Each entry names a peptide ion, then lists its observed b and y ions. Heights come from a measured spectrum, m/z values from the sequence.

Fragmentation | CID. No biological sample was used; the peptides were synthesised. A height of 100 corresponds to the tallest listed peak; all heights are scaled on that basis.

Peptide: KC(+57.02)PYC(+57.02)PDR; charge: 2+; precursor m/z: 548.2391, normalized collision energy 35
175.119 6 y1
289.133 17 b2
290.146 3 y2
386.186 1 b3
387.199 3 y3
404.176 2 y6(2+)
461.183 2 b7(2+)
484.192 71 y7(2+)
709.280 3 b5
710.293 4 y5
807.345 100 y6
921.359 11 b7
967.376 27 y7

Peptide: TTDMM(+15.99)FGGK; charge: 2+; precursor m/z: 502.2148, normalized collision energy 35
203.103 19 b2
204.134 4 y2
261.156 14 y3
318.130 3 b3
401.167 12 y7(2+)
408.224 12 y4
451.691 13 y8(2+)
596.205 4 b5
686.300 13 y6
743.274 7 b6
800.295 2 b7
801.327 100 y7
857.317 2 b8
902.375 5 y8

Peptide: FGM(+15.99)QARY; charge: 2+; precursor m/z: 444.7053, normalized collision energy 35
182.081 34 y1
205.097 19 b2
269.143 2 y4(2+)
338.182 46 y2
342.660 100 y5(2+)
352.133 35 b3
354.168 74 b6(2+)
371.171 11 y6(2+)
409.219 53 y3
480.191 14 b4
537.278 84 y4
551.228 14 b5
684.313 35 y5
707.329 36 b6
741.335 48 y6

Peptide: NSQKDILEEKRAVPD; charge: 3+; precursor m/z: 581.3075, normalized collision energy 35
202.082 2 b2
229.622 6 b4(2+)
279.156 1 y5(2+)
330.141 6 b3
343.203 10 y6(2+)
343.677 5 b6(2+)
401.203 3 y4
407.725 30 y7(2+)
458.236 10 b4
464.740 3 b8(2+)
472.246 8 y8(2+)
528.788 9 y9(2+)
529.262 9 b9(2+)
557.304 100 y5
573.263 8 b5
585.330 14 y10(2+)
593.309 4 b10(2+)
642.843 26 y11(2+)
671.360 4 b11(2+)
685.399 19 y6
686.347 18 b6
706.891 29 y12(2+)
756.412 3 b13(2+)
770.920 14 y13(2+)
799.431 13 b7
814.442 18 y7
928.473 19 b8
943.484 6 y8
1056.568 2 y9
1057.516 14 b9

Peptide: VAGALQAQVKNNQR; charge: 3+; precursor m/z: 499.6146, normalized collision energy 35
171.113 6 b2
228.134 2 b3
299.171 2 b4
412.255 2 b5
417.220 1 y3
443.746 1 y7(2+)
479.265 4 y8(2+)
483.790 1 b10(2+)
531.263 1 y4
540.314 4 b6
543.294 8 y9(2+)
599.836 10 y10(2+)
611.351 1 b7
635.355 4 y11(2+)
663.865 100 y12(2+)
699.384 22 y13(2+)